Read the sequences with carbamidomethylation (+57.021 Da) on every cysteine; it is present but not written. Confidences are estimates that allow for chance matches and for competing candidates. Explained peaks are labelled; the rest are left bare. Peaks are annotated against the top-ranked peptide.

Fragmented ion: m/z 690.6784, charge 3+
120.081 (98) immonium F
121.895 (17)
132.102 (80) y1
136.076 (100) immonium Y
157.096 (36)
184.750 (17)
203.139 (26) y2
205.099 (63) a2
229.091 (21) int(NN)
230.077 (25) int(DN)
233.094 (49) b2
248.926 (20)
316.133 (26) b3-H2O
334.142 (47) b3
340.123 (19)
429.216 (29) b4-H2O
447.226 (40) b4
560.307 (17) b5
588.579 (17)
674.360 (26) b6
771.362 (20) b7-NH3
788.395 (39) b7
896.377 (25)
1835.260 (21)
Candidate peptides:
1. TMTIINNAIDFIQDNYAL: 0.90
Theoretical neutral mass: 2069.0139 Da; Share of listed intensity explained: 80%; Bonds covered: 8 of 17; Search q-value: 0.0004; From protein: Multimerin-1 (MMRN1, Q13201); Termini: one end was not made by the enzyme; Residues the ladder does not order: T1-M2, A8-Y16

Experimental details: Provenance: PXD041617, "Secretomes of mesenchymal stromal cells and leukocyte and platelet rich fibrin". In terms of species, the sample is from Homo sapiens. The sample: material: L-PRF conditioned medium; extract: conditioned medium, 3 kDa ultrafiltration. Digested with trypsin. Fragmentation by HCD; spectra measured on LTQ Orbitrap Elite.